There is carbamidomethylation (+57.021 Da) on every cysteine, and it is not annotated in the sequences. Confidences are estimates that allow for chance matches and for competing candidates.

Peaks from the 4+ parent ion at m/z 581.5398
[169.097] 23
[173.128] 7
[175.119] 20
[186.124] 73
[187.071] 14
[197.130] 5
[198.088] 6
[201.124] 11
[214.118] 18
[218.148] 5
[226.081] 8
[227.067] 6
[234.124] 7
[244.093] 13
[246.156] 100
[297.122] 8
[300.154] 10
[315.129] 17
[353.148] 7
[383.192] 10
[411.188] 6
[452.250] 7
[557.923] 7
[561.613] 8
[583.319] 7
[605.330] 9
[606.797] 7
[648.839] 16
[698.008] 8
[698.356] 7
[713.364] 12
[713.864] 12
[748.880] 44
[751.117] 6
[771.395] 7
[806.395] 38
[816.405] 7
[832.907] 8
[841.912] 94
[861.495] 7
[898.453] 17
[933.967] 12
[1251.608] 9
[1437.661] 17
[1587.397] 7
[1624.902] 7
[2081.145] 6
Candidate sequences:
1. NVQDAIADAEQRGEH[+15.9949]ALKDAR	65%
Observed mass: 2322.130 Da
Annotation: y(1) = 175.119; a(2) = 186.124; internal DA = 187.071; b(2) = 214.118; internal QD = 244.093; y(2) = 246.156; internal DAI = 300.154; internal QDA = 315.129; y(15)³⁺ = 561.613; y(11)²⁺ = 648.839; y(12)²⁺ = 713.364; y(12)²⁺ iso1 = 713.864; y(13)²⁺ = 748.880; y(14)²⁺ = 806.395; y(15)-H2O²⁺ = 832.907; y(15)²⁺ = 841.912; y(16)²⁺ = 898.453; y(17)²⁺ = 933.967

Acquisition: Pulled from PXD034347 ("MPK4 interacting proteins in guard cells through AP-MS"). The origin of the sample is Arabidopsis thaliana. Recorded for this sample: treatment: bait: anti-FLAG immunoprecipitation; extract: anti-FLAG immunoprecipitate. Proteolysis was carried out with trypsin. Tandem mass spectra were obtained on Q Exactive by means of HCD fragmentation.